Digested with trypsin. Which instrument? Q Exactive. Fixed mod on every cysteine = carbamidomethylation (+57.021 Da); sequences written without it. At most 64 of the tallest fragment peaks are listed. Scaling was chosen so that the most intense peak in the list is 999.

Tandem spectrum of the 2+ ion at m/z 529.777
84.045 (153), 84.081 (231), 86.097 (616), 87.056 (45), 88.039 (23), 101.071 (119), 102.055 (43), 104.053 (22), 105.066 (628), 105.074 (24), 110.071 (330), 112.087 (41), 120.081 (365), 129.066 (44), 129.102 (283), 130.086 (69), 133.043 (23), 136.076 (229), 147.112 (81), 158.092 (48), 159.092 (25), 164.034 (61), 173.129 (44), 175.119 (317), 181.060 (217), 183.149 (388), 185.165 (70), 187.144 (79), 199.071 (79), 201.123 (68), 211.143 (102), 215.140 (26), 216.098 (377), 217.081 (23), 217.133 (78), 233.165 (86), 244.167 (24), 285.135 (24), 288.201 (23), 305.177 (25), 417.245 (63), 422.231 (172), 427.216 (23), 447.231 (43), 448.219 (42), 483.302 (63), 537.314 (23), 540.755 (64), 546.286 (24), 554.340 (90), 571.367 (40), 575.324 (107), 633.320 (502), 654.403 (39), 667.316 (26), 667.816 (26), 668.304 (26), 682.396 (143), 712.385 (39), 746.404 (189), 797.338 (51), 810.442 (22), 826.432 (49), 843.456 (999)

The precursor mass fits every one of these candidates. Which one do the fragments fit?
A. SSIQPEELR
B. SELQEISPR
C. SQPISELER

The peptide is SQPISELER (C). Tally of matched b and y ions: 4 for A, 2 for B and 8 for C.

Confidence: firm, 99%
Matched peaks:
- 84.045: imm. E-H2O
- 86.097: imm. L/I
- 101.071: imm. Q
- 102.055: imm. E
- 112.087: imm. R-NH3
- 158.092: y_1-NH3
- 173.129: int(IS-CO)
- 175.119: y_1
- 183.149: int(PI-CO)
- 199.071: b_2-NH3
- 201.123: int(IS)
- 211.143: int(PI)
- 216.098: b_2
- 217.081: int(SE)
- 417.245: y_3
- 422.231: y_7^2+
- 427.216: int(PISE)
- 546.286: y_4
- 633.320: y_5
- 746.404: y_6
- 826.432: y_7-NH3
- 843.456: y_7